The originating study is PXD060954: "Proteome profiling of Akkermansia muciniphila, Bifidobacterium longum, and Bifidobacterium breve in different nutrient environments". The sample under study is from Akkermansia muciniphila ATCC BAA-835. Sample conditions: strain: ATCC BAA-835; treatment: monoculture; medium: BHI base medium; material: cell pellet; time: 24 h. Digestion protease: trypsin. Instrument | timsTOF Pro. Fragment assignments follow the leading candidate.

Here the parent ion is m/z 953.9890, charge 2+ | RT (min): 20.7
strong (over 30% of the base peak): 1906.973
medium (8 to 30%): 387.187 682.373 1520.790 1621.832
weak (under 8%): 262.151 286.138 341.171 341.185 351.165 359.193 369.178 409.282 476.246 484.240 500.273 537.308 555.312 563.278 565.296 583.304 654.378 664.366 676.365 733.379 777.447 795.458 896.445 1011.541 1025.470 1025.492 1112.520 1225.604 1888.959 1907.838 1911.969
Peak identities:
mz,ion
262.151,y2
286.138,b3
359.193,a4
369.178,b4-H2O
387.187,b4
409.282,internal-PVVL
476.246,y4
484.240,b5
555.312,a6
563.278,y5
565.296,b6-H2O
583.304,b6
654.378,a7
664.366,b7-H2O
676.365,y6
682.373,b7
733.379,y7
777.447,b8-H2O
795.458,b8
896.445,y8
1011.541,b10
1025.492,y9
1112.520,y10
1225.604,y11
1520.790,y14
1621.832,y15
1906.973,precursor
Likeliest peptide: EGVTPVVLSEYGISDVSR - 99%
Calculated monoisotopic mass: 1905.9684 Da
Precursor error: -2.6 ppm
Share of listed intensity explained: 93%
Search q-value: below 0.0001
Protein: Type I phosphodiesterase/nucleotide pyrophosphatase (Amuc_0396, B2UNC3)
Residues: 246-263